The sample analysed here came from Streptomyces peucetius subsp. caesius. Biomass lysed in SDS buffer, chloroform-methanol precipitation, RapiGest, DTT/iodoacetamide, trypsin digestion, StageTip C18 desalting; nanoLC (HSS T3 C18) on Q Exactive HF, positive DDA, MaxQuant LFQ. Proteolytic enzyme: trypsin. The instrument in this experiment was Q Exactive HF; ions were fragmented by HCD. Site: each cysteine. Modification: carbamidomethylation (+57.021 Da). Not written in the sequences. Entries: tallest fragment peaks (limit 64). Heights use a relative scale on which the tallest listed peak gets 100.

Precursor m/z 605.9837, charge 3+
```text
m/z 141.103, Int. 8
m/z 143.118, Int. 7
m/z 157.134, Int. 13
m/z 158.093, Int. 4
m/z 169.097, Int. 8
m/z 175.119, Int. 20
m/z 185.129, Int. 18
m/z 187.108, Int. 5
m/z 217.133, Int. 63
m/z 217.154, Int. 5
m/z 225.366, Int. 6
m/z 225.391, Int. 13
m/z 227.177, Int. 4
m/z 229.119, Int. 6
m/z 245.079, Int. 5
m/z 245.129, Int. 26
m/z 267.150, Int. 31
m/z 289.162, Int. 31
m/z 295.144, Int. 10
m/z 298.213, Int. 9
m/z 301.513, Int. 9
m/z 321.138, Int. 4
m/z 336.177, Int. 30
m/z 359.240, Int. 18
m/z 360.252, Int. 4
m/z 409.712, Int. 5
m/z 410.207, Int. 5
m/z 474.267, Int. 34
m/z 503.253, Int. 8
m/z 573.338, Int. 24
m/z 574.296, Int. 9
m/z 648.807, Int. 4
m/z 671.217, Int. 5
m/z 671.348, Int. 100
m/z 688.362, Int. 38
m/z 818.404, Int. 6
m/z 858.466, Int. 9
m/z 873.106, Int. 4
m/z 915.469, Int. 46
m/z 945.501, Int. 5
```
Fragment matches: y1 at 175.119, y3 at 359.240, y4 at 474.267, y5 at 573.338, y6 at 688.362, y8 at 858.466, y9 at 945.501, b2 at 185.129, b3 at 298.213, y1-NH3 at 158.093, a2 at 157.134, int IL at 227.177, int LD at 229.119, int DE at 245.079
Likeliest peptide: IAILDETDSGLDVDALR 0.50; else LAILDETDSGLDVDALR 0.50
The I/L forms fit the peaks equally well.
Neutral mass: 1814.929 Da
Looks chimeric with: FFPFPAVDGGR (2+), giving y3 at 289.162, b2 at 295.144, y6 at 574.296, y7 at 671.348, y9 at 915.469